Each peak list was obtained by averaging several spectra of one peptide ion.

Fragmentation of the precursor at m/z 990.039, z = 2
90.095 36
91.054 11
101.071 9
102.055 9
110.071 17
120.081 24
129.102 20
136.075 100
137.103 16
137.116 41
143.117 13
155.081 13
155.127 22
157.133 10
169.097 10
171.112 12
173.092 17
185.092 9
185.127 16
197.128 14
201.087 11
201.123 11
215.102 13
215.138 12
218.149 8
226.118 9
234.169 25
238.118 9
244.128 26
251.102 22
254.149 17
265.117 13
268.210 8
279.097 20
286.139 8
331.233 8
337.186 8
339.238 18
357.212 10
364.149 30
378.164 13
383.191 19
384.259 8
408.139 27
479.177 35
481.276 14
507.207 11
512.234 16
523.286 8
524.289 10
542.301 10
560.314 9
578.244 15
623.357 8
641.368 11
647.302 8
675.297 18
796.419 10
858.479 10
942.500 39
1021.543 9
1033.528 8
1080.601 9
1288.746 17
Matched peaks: 155.127: y1 +K(+8.01) | 268.210: y2 +I | 560.314: y4 +EY | 942.500: y8 | 1288.746: y11 +PK(+8.01)L | 215.102: b2 +VD | 378.164: b3 +Y | 507.207: b4 +E | 578.244: b5 +A | 137.116: y1-H2O | 542.301: y4-H2O | 254.149: int. PGV | 286.139: int. GVE | 364.149: int. YEA | 383.191: int. PGVE | 408.139: int. DYE | 479.177: int. DYEA | 512.234: int. PGVEE | 675.297: int. PGVEEY | 102.055: immonium E | 136.075: immonium Y
Rank 1: VDYEAIPK(+8.01)LPGVEEYIK(+8.01)
Assignment confidence: confident
Lower-ranked matches: nothing close
Chemical formula: C80[13C]12H143N15[15N]4O28; Protein: Selenide, water dikinase (selD, P16456); Taxon: Escherichia coli; Residues whose order the peaks leave open: V1-D2, P7-L9, P10-E13, E14-Y15

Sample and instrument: Sample origin: Escherichia coli. Peptides were fragmented with HCD.